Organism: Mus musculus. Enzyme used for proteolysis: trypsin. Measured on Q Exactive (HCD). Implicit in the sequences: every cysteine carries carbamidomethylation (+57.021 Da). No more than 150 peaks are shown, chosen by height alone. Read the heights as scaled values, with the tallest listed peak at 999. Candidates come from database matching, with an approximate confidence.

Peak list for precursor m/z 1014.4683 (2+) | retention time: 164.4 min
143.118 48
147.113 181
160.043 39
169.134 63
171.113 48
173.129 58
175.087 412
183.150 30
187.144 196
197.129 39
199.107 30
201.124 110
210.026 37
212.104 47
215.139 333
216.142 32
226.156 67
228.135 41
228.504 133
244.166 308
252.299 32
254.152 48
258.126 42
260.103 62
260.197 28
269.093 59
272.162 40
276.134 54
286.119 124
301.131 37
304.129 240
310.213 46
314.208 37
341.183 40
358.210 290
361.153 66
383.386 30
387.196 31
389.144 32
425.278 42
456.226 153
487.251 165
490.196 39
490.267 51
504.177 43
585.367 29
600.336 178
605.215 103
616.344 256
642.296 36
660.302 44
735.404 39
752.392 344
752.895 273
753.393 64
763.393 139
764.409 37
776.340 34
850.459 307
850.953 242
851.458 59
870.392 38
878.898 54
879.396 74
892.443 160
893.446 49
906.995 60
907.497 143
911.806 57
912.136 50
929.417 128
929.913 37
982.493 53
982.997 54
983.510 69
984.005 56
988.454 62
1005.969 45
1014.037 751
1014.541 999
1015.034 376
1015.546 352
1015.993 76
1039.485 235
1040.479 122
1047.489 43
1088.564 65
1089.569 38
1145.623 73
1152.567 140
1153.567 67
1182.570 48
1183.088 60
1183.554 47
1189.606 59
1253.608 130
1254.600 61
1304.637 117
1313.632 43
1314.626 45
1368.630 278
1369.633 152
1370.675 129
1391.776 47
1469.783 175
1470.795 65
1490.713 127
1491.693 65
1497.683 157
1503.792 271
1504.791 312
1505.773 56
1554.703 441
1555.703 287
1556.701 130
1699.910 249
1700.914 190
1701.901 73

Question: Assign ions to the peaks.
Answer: 143.118: a2; 147.113: y1; 171.113: b2; 226.156: y2-H2O; 244.166: y2; 254.152: b3-H2O; 272.162: b3; 341.183: y3-NH3; 358.210: y3; 361.153: int. TW[+15.9949]G; 389.144: int. W[+15.9949]GE; 456.226: b4-H2O; 487.251: y4; 490.196: int. TW[+15.9949]GE; 504.177: int. W[+15.9949]GED; 600.336: y5; 642.296: b6-H2O; 660.302: b6; 763.393: y6; 878.898: y14 2+; 879.396: y14 2+ M+1; 892.443: y7; 893.446: y7 M+1; 929.417: y15 2+; 929.913: y15 2+ M+1; 1039.485: y8; 1088.564: y9-CH4SO; 1089.569: y9-CH4SO M+1; 1152.567: y9; 1153.567: y9 M+1; 1189.606: y10-CH4SO; 1253.608: y10; 1254.600: y10 M+1; 1304.637: y11-CH4SO; 1368.630: y11; 1369.633: y11 M+1; 1490.713: y13-CH4SO; 1497.683: y12; 1554.703: y13; 1555.703: y13 M+1; 1556.701: y13 M+2

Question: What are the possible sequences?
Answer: GITW[+15.9949]GEDTLM[+15.9949]EYLENPK 0.90

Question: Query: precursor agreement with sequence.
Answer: The calculated value is m/z 1014.4670, and the resulting error is +1.3 ppm.

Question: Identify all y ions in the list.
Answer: y1, y2, y3, y4, y5, y6, y7, y8, y9, y10, y11, y12, y13, y14 and y15.

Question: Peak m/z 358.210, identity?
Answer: The ion y3 accounts for m/z 358.210: the last 3 residues (NPK), charge 1+.

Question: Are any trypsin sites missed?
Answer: Missed sites: 0.